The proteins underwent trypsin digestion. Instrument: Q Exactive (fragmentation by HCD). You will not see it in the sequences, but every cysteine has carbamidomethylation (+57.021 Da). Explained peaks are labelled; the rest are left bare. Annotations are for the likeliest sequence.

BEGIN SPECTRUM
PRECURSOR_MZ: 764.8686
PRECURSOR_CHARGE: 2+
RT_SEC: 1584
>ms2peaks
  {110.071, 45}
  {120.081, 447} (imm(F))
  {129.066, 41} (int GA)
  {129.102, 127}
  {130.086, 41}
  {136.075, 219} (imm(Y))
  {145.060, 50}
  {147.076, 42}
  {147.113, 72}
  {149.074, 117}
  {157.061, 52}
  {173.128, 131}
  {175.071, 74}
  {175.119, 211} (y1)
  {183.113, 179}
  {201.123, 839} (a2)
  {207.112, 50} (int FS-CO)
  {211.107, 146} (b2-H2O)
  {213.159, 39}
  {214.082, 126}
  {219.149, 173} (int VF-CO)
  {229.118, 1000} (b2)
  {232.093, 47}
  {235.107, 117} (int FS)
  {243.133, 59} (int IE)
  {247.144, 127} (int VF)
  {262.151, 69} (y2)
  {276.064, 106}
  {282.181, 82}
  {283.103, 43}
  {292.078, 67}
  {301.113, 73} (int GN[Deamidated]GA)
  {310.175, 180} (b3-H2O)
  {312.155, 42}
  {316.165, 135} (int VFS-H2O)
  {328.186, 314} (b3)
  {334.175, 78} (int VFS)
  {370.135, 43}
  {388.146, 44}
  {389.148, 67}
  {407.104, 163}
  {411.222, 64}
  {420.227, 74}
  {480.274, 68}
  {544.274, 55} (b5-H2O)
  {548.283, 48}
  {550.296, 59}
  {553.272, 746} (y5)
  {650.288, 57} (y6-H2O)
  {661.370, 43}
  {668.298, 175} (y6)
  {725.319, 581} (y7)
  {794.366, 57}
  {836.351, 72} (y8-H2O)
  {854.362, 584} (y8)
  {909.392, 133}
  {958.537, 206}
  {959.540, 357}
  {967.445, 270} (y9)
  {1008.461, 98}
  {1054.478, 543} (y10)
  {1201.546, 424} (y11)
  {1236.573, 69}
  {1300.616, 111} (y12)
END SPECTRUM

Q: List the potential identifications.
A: EVVFSIEGN[Deamidated]GAYSR
Assignment confidence: 0.99
Competing matches: none

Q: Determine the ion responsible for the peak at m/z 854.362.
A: m/z 854.362 is assigned as y8, that is, the last 8 residues (EGNGAYSR), charge 1+.

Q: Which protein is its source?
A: Peptide chain release factor 1 (prfA, A3DIL4, Acetivibrio thermocellus), residues 160 to 173.

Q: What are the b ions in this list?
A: b2 and b3.